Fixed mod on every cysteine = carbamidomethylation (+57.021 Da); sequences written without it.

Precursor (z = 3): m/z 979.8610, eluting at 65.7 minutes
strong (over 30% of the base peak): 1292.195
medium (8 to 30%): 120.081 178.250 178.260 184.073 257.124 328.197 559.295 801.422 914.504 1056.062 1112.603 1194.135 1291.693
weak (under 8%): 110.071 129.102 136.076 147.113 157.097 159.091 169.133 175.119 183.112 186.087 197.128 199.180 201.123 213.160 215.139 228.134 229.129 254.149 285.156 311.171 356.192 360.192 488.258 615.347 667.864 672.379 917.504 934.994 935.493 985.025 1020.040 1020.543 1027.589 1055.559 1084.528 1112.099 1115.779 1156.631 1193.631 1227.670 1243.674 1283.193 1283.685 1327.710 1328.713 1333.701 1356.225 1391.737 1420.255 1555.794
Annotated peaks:
mz,ion
175.119,y1
488.258,y5
559.295,y6
672.379,y7
801.422,y8
914.504,y9
1027.589,y10
1156.631,y11
1227.670,y12
1328.713,y13
934.994,y17²⁺
1020.040,y19²⁺
1055.559,y20²⁺
1112.099,y21²⁺
1193.631,y22²⁺
1291.693,y24²⁺
157.097,b2
228.134,b3
285.156,b4
356.192,b5
1333.701,b14
229.129,y2-NH3
1283.193,y24-NH3²⁺
129.102,a2
328.197,a5
186.087,internal GAG
257.124,internal NAA
360.192,internal PVY
615.347,internal PVYLAA
136.076,imm(Y)
935.493,y17²⁺+i
1020.543,y19²⁺+i
1194.135,y22²⁺+i
1283.685,y24-NH3²⁺+i
Best candidate: VGAGAPVYLAAVLEYLTAEILELAGNAAR and a sodium ion in place of a proton (+21.982 Da), position not fixed by the fragments, 0.90

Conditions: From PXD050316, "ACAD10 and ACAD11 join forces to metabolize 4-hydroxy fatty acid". The sample comes from Homo sapiens. Sample conditions: material: cell lysate affinity pull-down; extract: anti-HA pull-down. Enzyme: trypsin. MS2 spectra: HCD, acquired on Orbitrap Fusion Lumos.